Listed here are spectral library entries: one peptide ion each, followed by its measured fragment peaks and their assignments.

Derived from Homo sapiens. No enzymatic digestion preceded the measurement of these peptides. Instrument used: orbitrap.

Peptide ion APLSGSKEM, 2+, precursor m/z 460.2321
70.062; 20
72.082; 23
80.050; 49
84.081; 34 (imm K-NH3)
86.097; 58 (imm L/I)
102.055; 7 (imm E)
104.053; 14 (imm M)
110.071; 35
120.080; 7
129.102; 65
136.076; 40
141.102; 84 (a2)
150.058; 26 (y1)
155.070; 17
166.053; 8
169.097; 87 (b2)
173.080; 12
182.081; 25
183.149; 54 (PL-CO internal)
198.124; 9 (SK-H2O internal)
211.144; 24 (PL internal)
216.133; 10 (SK internal)
218.846; 7
261.090; 11 (y2-H2O)
273.154; 8 (GSK internal)
282.180; 8 (b3)
329.101; 18
350.175; 11
402.197; 10 (GSKE internal)
407.196; 14 (y3)
471.219; 10
489.231; 27
551.251; 18 (y5)
570.286; 41
602.318; 12
638.282; 100 (y6)
719.370; 10
751.365; 52 (y7)
830.408; 20 (y8-H2O)
848.410; 57 (y8)
How sure: 99%

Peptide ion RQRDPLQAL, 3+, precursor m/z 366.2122
84.045; 16 (imm Q-NH3)
84.081; 38
86.097; 64 (imm L/I)
101.071; 13 (imm Q)
120.081; 40
127.086; 10
129.102; 36
132.102; 26 (y1)
136.076; 8
166.086; 8
203.139; 7 (y2)
207.117; 6
216.134; 4
218.154; 3
231.149; 6
235.602; 4
248.176; 3
294.181; 5
339.202; 5 (PLQ internal)
381.213; 4
424.246; 4 (b3-NH3)
452.760; 3
466.754; 3
486.214; 27
539.267; 4 (b4-NH3)
556.297; 45 (b4)
653.346; 16 (b5)
738.437; 32 (a6)
749.403; 3 (b6-NH3)
766.431; 46 (b6)
783.456; 27
849.471; 4
866.495; 47 (a7)
877.467; 8 (b7-NH3)
894.488; 100 (b7)
920.505; 24
937.532; 65 (a8)
948.497; 8 (b8-NH3)
965.528; 21 (b8)
1096.616; 12 (precursor)
How sure: 99%

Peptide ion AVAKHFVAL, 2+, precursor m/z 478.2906
70.065; 17
72.082; 75 (imm V)
84.081; 26 (imm K-NH3)
86.097; 70 (imm L/I)
89.071; 22
102.055; 7
120.081; 51 (imm F)
129.102; 21
132.102; 37 (y1)
136.076; 12
143.118; 100 (a2)
157.097; 11
157.133; 9
171.113; 42 (b2)
203.139; 45 (y2)
231.124; 8
285.134; 12 (HF internal)
331.092; 7
365.144; 20
399.197; 20
484.263; 8 (AKHF internal)
489.293; 29 (b5-H2O)
507.304; 16 (b5)
512.295; 8 (KHFV internal)
530.221; 20
555.327; 8
583.336; 42
626.377; 29 (a6)
653.367; 8
654.371; 94 (b6)
657.440; 21
725.445; 56 (a7)
752.437; 7
753.440; 24 (b7)
756.315; 80
770.528; 13
785.459; 21 (y7)
796.488; 18
867.578; 19
954.610; 39
How sure: 99%

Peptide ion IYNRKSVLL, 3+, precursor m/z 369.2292
84.044; 3
84.081; 4 (imm K-NH3)
84.174; 1
86.097; 100 (imm L/I)
120.081; 4
129.102; 5
132.102; 16 (y1)
136.075; 20 (imm Y)
159.112; 2
245.186; 4 (y2)
249.160; 7 (a2)
316.197; 1
335.722; 5
360.711; 6
374.708; 2
381.715; 1 (b6++)
415.263; 1 (y7++)
422.246; 1 (b7-H2O++)
431.249; 4 (b7++)
465.279; 1
496.797; 6 (y8++)
585.346; 2
649.340; 1
670.435; 1
675.396; 1 (b5)
698.429; 12
720.416; 5
748.407; 7
762.422; 2 (b6)
815.486; 5
833.496; 55 (a7)
861.489; 15 (b7)
946.585; 12
1105.687; 9
How sure: 99%